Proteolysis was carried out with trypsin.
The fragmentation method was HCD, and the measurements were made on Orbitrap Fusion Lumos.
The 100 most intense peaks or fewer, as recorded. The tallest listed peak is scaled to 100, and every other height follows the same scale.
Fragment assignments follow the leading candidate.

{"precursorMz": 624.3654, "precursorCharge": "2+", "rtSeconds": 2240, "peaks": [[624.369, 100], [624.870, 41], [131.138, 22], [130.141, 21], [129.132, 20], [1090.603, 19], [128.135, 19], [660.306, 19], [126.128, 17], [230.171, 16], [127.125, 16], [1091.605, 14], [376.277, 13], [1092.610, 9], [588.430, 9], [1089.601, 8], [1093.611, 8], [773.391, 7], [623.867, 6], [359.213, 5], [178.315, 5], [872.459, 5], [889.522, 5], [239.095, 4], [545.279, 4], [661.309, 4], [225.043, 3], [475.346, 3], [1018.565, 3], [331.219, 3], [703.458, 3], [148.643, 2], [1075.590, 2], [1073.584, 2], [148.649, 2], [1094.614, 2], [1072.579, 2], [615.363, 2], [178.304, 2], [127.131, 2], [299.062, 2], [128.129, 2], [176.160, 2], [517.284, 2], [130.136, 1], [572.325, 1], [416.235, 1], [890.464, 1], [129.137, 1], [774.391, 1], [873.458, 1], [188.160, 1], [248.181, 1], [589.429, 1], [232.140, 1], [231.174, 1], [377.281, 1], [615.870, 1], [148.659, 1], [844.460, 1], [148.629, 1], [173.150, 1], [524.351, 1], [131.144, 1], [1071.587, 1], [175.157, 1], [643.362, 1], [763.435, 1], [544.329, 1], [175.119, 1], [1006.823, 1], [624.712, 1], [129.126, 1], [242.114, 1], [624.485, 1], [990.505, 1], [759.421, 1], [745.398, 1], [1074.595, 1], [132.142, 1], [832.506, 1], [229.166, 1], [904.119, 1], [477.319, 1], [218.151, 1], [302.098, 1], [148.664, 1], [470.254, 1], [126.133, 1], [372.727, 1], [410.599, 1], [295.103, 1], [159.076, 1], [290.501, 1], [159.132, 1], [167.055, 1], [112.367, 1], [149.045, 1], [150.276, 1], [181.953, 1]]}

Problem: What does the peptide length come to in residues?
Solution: The peptide is 7 residues long.

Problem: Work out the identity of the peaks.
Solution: 624.369 = parent²⁺, 624.870 = parent²⁺+i, 131.138 = tag reporter, 130.141 = tag reporter, 129.132 = tag reporter, 128.135 = tag reporter, 660.306 = b4, 126.128 = tag reporter, 230.171 = cleaved tag, 127.125 = tag reporter, 376.277 = y1, 588.430 = y3, 773.391 = b5, 359.213 = b1, 872.459 = b6, 889.522 = y6, 545.279 = b3, 661.309 = b4+i, 475.346 = y2, 331.219 = a1, 703.458 = y4, 615.363 = parent-H2O²⁺, 127.131 = tag reporter, 128.129 = tag reporter, 517.284 = a3, 130.136 = tag reporter, 416.235 = b2, 129.137 = tag reporter, 774.391 = b5+i, 873.458 = b6+i, 589.429 = y3+i, 231.174 = cleaved tag+i, 377.281 = y1+i, 615.870 = parent-H2O²⁺+i, 844.460 = a6, 131.144 = tag reporter, 129.126 = tag reporter, 745.398 = a5, 132.142 = tag reporter+i, 832.506 = y5, 302.098 = int GED, 126.133 = tag reporter

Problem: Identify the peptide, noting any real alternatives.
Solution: (tmt)-EGEDLVK(tmt)
Probability correct: 0.99
Also possible: none